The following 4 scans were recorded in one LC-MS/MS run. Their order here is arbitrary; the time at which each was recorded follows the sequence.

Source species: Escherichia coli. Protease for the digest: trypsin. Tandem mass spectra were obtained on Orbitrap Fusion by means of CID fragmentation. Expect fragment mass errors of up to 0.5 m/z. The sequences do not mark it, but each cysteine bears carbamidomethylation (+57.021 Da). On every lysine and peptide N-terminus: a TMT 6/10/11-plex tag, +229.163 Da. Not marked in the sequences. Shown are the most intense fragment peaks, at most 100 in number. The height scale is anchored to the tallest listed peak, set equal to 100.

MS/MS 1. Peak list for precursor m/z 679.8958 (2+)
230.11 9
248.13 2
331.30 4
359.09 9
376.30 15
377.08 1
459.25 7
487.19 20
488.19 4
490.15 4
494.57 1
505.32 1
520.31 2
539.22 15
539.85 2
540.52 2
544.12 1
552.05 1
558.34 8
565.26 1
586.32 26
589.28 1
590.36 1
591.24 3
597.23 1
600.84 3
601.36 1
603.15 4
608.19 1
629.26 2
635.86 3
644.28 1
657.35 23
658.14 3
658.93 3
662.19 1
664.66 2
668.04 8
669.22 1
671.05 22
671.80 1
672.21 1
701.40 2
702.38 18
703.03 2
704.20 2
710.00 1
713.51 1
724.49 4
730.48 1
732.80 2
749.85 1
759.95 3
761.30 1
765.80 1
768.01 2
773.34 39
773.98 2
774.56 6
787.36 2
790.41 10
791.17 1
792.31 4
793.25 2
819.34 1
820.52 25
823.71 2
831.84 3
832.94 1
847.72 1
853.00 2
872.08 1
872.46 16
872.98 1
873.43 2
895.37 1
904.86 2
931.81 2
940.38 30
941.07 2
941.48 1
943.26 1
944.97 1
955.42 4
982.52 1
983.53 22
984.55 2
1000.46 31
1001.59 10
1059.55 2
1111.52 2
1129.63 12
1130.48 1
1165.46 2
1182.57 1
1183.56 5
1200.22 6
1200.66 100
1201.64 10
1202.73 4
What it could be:
- EQVAYYK [secure]
Labelled peaks: {"376.30": "y1 +K", "539.22": "y2 +Y", "702.38": "y3 +Y", "773.34": "y4 +A", "872.46": "y5 +V", "1000.46": "y6 +Q", "359.09": "b1 +E", "487.19": "b2 +Q", "586.32": "b3 +V", "657.35": "b4 +A", "820.52": "b5 +Y", "983.53": "b6 +Y", "331.30": "a1", "459.25": "a2", "558.34": "a3", "629.26": "a4", "955.42": "a6", "671.05": "parent-H2O++", "488.19": "b2 isotope", "984.55": "b6 isotope", "1001.59": "y6 isotope"}
tR = 16.3 min

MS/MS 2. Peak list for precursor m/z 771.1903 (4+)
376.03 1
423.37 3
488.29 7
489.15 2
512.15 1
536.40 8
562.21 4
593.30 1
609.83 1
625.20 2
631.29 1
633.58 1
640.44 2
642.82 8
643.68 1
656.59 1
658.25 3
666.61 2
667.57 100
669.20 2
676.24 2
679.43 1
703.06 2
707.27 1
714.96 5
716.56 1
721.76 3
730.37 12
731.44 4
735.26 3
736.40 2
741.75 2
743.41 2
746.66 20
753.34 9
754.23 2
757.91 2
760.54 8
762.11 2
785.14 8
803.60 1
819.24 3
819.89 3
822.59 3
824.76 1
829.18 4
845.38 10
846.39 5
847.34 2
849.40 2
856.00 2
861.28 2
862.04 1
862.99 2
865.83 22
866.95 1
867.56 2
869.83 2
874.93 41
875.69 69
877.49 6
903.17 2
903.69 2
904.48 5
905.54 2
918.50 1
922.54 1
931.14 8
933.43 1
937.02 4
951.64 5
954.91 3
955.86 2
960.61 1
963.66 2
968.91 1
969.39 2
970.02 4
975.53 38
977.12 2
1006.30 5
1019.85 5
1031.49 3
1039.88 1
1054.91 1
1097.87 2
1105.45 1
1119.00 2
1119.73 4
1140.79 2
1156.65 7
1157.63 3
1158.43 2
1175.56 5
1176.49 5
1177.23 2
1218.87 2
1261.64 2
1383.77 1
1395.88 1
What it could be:
- EEKPEFDPILLRPVDDLELTVR [secure]
Labelled peaks: {"730.37": "y6", "1156.65": "y10", "874.93": "y15++", "1006.30": "y17++ +FD", "536.40": "b5++", "667.57": "b7++ +FD", "963.66": "b12++", "785.14": "b16+++", "746.66": "y19+++ or b15+++", "845.38": "y7 or b3", "731.44": "y6 isotope", "1157.63": "y10 isotope"}
tR = 86.7 min

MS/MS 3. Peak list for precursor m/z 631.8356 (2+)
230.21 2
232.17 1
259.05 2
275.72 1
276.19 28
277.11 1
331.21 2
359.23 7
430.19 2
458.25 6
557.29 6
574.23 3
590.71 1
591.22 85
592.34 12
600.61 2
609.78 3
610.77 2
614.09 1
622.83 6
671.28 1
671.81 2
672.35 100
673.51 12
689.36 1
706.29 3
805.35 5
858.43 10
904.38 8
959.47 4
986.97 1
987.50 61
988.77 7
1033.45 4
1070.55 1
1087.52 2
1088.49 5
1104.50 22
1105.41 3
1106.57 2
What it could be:
- EVVDWETR [secure]
Labelled peaks: {"276.19": "y2 +TR", "591.22": "y4 +WE", "706.29": "y5 +D", "805.35": "y6 +V", "904.38": "y7 +V", "359.23": "b1 +E", "458.25": "b2 +V", "557.29": "b3 +V", "672.35": "b4 +D", "858.43": "b5 +W", "987.50": "b6 +E", "1088.49": "b7 +T", "259.05": "y2-NH3", "574.23": "y4-NH3", "1070.55": "b7-H2O", "331.21": "a1", "959.47": "a6", "622.83": "parent-H2O++", "592.34": "y4 isotope", "673.51": "b4 isotope"}
tR = 17.6 min

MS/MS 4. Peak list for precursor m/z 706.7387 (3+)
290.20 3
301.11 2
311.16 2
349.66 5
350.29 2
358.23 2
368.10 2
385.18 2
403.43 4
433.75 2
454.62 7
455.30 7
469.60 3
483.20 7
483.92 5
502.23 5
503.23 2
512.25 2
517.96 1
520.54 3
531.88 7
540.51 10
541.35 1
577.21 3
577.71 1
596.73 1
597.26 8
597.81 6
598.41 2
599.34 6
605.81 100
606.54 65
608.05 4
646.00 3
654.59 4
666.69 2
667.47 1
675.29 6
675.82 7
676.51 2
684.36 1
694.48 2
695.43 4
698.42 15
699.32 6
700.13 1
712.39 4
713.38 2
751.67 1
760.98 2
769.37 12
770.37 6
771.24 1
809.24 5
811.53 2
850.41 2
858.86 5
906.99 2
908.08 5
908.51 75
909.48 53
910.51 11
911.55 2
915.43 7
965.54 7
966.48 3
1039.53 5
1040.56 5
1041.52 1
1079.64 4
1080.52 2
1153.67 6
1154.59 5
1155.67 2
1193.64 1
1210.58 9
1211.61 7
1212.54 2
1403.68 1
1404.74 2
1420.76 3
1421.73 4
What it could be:
- AGPGSLGPVNMPIPVVIDR [secure]
Labelled peaks: {"290.20": "y2 +DR", "502.23": "y4 +VI", "698.42": "y6 +PV", "349.66": "y6++", "908.51": "y8 +PI", "1039.53": "y9 +M", "1153.67": "y10 +N", "577.21": "y10++", "675.29": "y12++ +PV", "455.30": "b3 +AGP", "599.34": "b5 +GS", "712.39": "b6 +L", "769.37": "b7 +G", "965.54": "b9 +PV", "483.20": "b9++", "1079.64": "b10 +N", "540.51": "b10++", "1210.58": "b11 +M", "605.81": "b11++", "1420.76": "b13 +PI", "597.26": "b11-H2O++ or b11-NH3++", "503.23": "y4 isotope", "699.32": "y6 isotope", "713.38": "b6 isotope", "770.37": "b7 isotope", "966.48": "b9 isotope", "1080.52": "b10 isotope", "1154.59": "y10 isotope", "1211.61": "b11 isotope"}
tR = 86.9 min